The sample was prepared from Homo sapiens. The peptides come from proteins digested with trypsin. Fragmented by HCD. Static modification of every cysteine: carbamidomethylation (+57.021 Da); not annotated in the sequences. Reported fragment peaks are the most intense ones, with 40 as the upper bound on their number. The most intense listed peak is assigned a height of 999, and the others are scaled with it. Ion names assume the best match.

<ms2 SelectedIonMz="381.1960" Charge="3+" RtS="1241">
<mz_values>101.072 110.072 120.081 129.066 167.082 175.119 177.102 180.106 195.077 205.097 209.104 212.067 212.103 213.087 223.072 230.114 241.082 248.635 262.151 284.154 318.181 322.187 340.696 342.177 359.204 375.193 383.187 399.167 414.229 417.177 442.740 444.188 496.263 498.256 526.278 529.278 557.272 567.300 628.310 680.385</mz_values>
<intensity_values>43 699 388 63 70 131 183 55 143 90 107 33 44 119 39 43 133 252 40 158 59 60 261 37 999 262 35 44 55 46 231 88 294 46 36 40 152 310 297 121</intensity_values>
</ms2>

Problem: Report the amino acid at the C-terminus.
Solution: It is arginine (R).

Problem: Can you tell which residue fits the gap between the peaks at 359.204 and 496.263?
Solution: Taking the difference yields 137.059, in agreement with histidine (H), residue mass 137.059.

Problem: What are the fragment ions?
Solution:
ion	m/z
y1+	175.119
y2+	262.151
y3+	359.204
y3++	180.106
y4+	496.263
y4++	248.635
y5+	567.300
y5++	284.154
y6+	680.385
y6++	340.696
y7++	414.229
y8++	442.740
y3-NH3+	342.177
y9-H2O++	498.256
b2-NH3+	241.082
b4-H2O+	444.188
b5-H2O+	557.272
b6-H2O+	628.310
b7-H2O++	383.187
a1+	101.072
a2+	230.114
precursor-H2O+++	375.193
int(GF-CO)	177.102
int(GF)	205.097
int(AH)	209.104
int(GFL)	318.181
int(LAH)	322.187
Imm-H	110.072
Imm-F	120.081

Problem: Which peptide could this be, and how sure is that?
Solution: QEGFLAHPSR, 99%